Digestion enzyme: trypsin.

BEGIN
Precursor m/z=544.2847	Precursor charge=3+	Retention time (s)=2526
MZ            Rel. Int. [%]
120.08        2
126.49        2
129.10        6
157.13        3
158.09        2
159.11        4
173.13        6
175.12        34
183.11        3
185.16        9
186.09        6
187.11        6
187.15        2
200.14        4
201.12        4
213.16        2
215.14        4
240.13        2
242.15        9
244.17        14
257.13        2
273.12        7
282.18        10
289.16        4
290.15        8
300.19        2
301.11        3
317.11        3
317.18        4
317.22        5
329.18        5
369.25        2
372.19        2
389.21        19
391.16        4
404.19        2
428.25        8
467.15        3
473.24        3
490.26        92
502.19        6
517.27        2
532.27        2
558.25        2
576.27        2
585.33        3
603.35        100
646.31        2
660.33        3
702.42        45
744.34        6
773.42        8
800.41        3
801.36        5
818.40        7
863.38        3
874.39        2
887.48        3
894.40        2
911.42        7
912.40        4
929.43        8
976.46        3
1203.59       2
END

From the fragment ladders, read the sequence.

The precursor at m/z 544.2847 with charge 3+ has a neutral mass of 1629.832 Da.

In the y series, reading runs from the C-terminus and begins at water plus a proton (19.018):
y1 175.12: +156.10 = R
y2 290.15: +115.03 = D
y3 389.21: +99.06 = V
y4 490.26: +101.05 = T
y5 603.35: +113.09 = L/I
y6 702.42: +99.07 = V
y ion 1203.59: +501.17 = a gap that this step does not resolve
From the end of the y ladder to the whole peptide (MH+): 427.25 = a gap that this step does not resolve

Stepping through the b ions from the N-terminus, beginning from a proton (1.007):
b2 187.11: +186.10 = a gap that may be S + V (this step gives no order)
b3 300.19: +113.08 = L/I
b4 428.25: +128.06 = Q
b ion 744.34: +316.09 = a gap that this step does not resolve
b ion 801.36: +57.02 = G
b ion 929.43: +128.07 = Q

Combined: <186.10>LQ<316.09>GQVLTVDR. These steps give only the mass of each gap. Any L could be I.

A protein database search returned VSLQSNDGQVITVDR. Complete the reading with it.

186.10 = VS (calculated 186.100)
316.09 = SND (calculated 316.102)
Whole peptide: calculated 1629.832 Da, measured 1629.832.

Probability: 99%
Fragment assignments:
* 158.09 = y1-NH3+
* 159.11 = a2+
* 173.13 = internal SL-CO
* 175.12 = y1+
* 183.11 = internal SL-H2O
* 185.16 = internal VI-CO
* 186.09 = internal GQ
* 187.11 = b2+
* 187.15 = internal IT-CO
* 201.12 = internal SL
* 213.16 = internal VI
* 215.14 = internal IT
* 242.15 = internal LQ
* 273.12 = y2-NH3+
* 282.18 = b3-H2O+
* 290.15 = y2+
* 300.19 = b3+
* 301.11 = internal DGQ
* 317.11 = internal SND
* 329.18 = internal SLQ
* 372.19 = y3-NH3+
* 389.21 = y3+
* 428.25 = b4+
* 473.24 = y4-NH3+
* 490.26 = y4+
* 585.33 = y5-H2O+
* 603.35 = y5+
* 702.42 = y6+
* 744.34 = b7+
* 801.36 = b8+
* 887.48 = y8+
* 911.42 = b9-H2O+
* 912.40 = b9-NH3+
* 929.43 = b9+
* 1203.59 = y11+